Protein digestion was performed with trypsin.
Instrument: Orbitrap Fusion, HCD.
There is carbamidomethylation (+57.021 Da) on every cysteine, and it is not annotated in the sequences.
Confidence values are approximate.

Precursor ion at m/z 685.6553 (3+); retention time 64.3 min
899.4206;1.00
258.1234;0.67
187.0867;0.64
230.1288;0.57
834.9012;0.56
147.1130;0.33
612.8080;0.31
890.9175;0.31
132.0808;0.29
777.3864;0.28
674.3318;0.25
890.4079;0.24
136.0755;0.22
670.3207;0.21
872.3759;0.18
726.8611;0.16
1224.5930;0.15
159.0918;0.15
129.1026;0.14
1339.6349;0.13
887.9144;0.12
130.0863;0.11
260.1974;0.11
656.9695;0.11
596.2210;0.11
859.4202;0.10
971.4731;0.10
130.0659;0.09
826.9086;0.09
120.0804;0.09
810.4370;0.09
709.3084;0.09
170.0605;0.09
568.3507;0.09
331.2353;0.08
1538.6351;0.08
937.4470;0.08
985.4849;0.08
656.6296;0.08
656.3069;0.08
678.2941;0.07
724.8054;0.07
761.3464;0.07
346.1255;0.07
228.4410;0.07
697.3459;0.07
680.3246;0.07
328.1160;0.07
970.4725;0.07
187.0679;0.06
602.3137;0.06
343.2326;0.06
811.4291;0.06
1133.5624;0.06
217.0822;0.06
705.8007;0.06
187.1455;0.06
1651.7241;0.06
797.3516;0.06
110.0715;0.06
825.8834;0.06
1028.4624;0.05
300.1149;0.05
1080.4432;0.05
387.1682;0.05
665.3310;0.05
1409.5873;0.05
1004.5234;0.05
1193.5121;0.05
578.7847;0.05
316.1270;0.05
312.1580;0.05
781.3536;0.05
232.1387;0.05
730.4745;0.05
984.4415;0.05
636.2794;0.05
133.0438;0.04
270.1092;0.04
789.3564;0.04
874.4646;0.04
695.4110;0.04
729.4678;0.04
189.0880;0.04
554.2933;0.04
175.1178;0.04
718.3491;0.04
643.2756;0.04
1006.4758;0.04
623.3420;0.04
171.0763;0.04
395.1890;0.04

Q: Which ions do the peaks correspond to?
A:
- y15 2+, 899.4206
- b2, 258.1234
- a2, 230.1288
- y14 2+, 834.9012
- y1, 147.1130
- y10 2+, 612.8080
- y15-NH3 2+, 890.9175
- y13 2+, 777.3864
- y15-H2O 2+, 890.4079
- Y immonium, 136.0755
- y11 2+, 670.3207
- y12 2+, 726.8611
- W immonium, 159.0918
- y1-H2O, 129.1026
- y11, 1339.6349
- y1-NH3, 130.0863
- y2, 260.1974
- y3, 331.2353
- int(EDT), 346.1255
- int(EDT-H2O), 328.1160
- int(DT), 217.0822
- b3, 387.1682
- y8, 1004.5234
- C(cam) immonium, 133.0438
- y6, 729.4678
- int(DT-CO), 189.0880
- y12-NH3 2+, 718.3491

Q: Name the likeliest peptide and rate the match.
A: AWEDTLDGYCDRELAIK (confidence 0.99)